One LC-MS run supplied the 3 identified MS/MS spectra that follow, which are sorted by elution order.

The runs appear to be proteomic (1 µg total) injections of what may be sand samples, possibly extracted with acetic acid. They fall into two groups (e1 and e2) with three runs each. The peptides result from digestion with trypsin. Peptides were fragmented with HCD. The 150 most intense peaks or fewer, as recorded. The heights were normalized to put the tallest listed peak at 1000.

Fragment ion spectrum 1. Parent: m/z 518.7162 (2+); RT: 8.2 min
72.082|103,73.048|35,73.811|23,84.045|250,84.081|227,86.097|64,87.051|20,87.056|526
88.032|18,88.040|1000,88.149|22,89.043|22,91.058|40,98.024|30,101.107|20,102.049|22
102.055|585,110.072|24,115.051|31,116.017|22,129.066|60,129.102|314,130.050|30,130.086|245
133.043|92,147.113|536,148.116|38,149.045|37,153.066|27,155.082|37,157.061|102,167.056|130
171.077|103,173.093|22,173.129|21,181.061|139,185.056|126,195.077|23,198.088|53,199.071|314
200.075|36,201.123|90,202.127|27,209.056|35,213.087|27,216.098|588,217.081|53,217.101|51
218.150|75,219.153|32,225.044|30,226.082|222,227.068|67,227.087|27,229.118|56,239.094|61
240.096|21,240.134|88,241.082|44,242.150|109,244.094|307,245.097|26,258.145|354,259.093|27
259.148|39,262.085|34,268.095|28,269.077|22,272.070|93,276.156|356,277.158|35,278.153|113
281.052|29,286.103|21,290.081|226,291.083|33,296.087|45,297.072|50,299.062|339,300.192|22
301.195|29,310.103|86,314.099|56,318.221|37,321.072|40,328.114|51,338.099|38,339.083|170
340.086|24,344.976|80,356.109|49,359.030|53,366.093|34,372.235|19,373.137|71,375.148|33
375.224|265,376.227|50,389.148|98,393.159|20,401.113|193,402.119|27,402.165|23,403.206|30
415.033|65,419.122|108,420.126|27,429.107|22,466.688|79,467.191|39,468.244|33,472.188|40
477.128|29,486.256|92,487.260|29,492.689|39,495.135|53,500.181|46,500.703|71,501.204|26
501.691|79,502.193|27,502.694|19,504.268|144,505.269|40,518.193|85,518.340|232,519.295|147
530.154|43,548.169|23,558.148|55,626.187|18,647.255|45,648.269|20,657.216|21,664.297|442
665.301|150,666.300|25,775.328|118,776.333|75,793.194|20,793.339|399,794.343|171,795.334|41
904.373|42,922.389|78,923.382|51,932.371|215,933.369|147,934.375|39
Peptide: NEEC[Carbamidomethyl]EVEK
Chance of being right: 0.99
Modifications: carbamidomethylation on C4; Intensity explained: 53%; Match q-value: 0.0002; Observed mass: 1035.418 Da; Residues whose order the peaks leave open: none
Fragment ions:
72.08 immonium V
84.05 immonium E-H2O
84.08 immonium K-NH3
87.06 a1
101.11 immonium K
102.06 immonium E
129.10 y1-H2O
130.09 y1-NH3
133.04 immonium C(cam)
147.11 y1
148.12 y1 13C
216.10 a2
217.10 a2 13C
226.08 b2-H2O
227.07 b2-NH3
227.09 b2-H2O 13C
244.09 b2
245.10 b2 13C
258.15 y2-H2O
259.15 y2-H2O 13C
276.16 y2
277.16 y2 13C
356.11 b3-NH3
373.14 b3
375.22 y3
376.23 y3 13C
389.15 int. C[Carbamidomethyl]EV
401.11 int. EEC[Carbamidomethyl]-H2O
402.12 int. EEC[Carbamidomethyl]-H2O 13C
419.12 int. EEC[Carbamidomethyl]
420.13 int. EEC[Carbamidomethyl] 13C
486.26 y4-H2O
487.26 y4-H2O 13C
504.27 y4
505.27 y4 13C
518.19 int. EC[Carbamidomethyl]EV
548.17 int. EEC[Carbamidomethyl]E
664.30 y5
665.30 y5 13C
666.30 y5 13C2
775.33 y6-H2O
776.33 y6-H2O 13C
793.34 y6
794.34 y6 13C
904.37 y7-H2O
922.39 y7

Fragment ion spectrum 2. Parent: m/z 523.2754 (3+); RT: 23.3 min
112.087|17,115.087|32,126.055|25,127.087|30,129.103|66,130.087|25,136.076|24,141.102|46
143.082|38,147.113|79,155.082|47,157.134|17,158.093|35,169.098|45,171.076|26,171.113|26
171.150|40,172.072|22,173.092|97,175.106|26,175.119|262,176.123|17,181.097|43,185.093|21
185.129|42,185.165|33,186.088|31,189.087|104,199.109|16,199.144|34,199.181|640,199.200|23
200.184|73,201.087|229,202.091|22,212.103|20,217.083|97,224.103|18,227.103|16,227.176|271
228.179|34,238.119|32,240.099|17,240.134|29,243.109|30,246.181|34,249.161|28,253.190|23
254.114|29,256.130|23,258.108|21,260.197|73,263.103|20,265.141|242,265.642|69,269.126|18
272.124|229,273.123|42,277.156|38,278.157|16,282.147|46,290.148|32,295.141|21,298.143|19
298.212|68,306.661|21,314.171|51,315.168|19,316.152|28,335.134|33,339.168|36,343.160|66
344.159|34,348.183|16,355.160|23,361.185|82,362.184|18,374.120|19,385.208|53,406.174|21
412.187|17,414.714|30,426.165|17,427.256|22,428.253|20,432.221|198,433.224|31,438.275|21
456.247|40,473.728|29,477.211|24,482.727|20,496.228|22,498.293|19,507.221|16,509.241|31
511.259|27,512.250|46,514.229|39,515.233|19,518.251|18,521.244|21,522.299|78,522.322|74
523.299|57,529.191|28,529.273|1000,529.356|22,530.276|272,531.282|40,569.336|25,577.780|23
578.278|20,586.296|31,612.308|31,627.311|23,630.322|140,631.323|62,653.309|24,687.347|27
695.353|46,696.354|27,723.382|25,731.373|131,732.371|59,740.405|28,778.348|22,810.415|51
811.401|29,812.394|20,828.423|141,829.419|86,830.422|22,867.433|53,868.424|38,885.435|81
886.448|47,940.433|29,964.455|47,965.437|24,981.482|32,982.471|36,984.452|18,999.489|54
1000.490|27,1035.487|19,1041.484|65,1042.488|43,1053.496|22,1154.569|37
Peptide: IIAEAANGPTTPAADR
Chance of being right: 0.99
Modifications: none; Intensity explained: 71%; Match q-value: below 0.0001; Observed mass: 1566.804 Da; Residues whose order the peaks leave open: none
Fragment ions:
112.09 immonium R-NH3
115.09 int. AA-CO
127.09 int. GP-CO
141.10 int. PA-CO
143.08 int. AA
155.08 int. GP
157.13 int. IA-CO
158.09 y1-NH3
169.10 int. PA
171.11 int. PT-CO
172.07 int. NG
173.09 int. AE-CO
175.12 y1
176.12 y1 13C
181.10 y3 2+
185.13 int. IA
186.09 int. AN
199.11 int. PT
199.18 a2
200.18 a2 13C
201.09 int. AE
202.09 int. AE 13C
227.18 b2
228.18 b2 13C
238.12 int. GPT-H2O
240.13 int. PAA
243.11 int. ANG
254.11 int. AEA-H2O
256.13 int. GPT
258.11 int. AAD
265.14 y5 2+
265.64 y5 2+ 13C
269.13 int. NGP
272.12 int. AEA
273.12 y2-NH3
290.15 y2
298.21 b3
306.66 y6-H2O 2+
314.17 int. IAE
343.16 int. AEAA
344.16 y3-NH3
355.16 int. PAAD
361.19 y3
385.21 int. IAEA
414.71 y8 2+
427.26 b4
432.22 y4
433.22 y4 13C
498.29 b5
511.26 y5-H2O
512.25 y5-NH3
529.27 y5
530.28 y5 13C
531.28 y5 13C2
569.34 b6
612.31 y6-H2O
630.32 y6
631.32 y6 13C
731.37 y7
732.37 y7 13C
810.42 y8-H2O
811.40 y8-NH3
828.42 y8
829.42 y8 13C
830.42 y8 13C2
867.43 y9-H2O
868.42 y9-NH3
885.44 y9
981.48 y10-H2O
982.47 y10-NH3
999.49 y10
1000.49 y10 13C
1053.50 y11-NH3

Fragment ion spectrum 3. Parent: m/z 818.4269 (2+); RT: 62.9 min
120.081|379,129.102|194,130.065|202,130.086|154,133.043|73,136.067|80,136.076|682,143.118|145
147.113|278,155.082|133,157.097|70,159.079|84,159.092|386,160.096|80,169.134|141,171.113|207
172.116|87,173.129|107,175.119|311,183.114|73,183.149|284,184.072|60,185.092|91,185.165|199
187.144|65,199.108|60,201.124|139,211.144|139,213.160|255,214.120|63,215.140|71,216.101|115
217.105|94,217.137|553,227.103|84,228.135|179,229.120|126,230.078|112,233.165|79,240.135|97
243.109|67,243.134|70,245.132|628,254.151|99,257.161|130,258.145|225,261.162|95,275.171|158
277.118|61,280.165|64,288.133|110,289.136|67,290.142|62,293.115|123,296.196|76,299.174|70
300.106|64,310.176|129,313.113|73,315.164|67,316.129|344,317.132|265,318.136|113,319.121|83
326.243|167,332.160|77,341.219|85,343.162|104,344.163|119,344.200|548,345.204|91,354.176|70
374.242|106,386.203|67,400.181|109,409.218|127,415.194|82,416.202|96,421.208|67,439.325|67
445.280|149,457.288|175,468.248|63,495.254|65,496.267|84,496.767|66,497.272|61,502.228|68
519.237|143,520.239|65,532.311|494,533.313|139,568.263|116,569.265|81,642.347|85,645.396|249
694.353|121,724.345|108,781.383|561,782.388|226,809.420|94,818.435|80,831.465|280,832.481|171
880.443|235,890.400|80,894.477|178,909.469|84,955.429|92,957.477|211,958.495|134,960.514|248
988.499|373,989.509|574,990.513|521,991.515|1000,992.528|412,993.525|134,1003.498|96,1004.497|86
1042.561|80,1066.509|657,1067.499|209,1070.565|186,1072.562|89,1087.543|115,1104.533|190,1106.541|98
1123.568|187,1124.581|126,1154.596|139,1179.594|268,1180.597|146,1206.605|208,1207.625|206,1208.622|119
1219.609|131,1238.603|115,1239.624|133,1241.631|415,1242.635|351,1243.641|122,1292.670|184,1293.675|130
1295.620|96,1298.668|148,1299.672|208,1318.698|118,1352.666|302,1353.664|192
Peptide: LGLGGDYEWISAVQK
Chance of being right: 0.99
Modifications: none; Intensity explained: 24%; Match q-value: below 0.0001; Observed mass: 1634.839 Da; Residues whose order the peaks leave open: L1-G2
Fragment ions:
129.10 y1-H2O
130.09 y1-NH3
136.08 immonium Y
143.12 a2
147.11 y1
159.09 immonium W
160.10 immonium W 13C
171.11 b2
228.14 int. GLG
230.08 int. GGD
257.16 y2-H2O
258.15 y2-NH3
275.17 y2
299.17 int. AVQ
341.22 b4
343.16 int. LGGD
374.24 y3
386.20 int. SAVQ
445.28 y4
495.25 b6-H2O
532.31 y5
533.31 y5 13C
645.40 y6
809.42 parent-H2O 2+
831.47 y7
960.51 y8
1104.53 b10
1106.54 y9-NH3
1123.57 y9
1238.60 y10
1295.62 y11
1352.67 y12
1353.66 y12 13C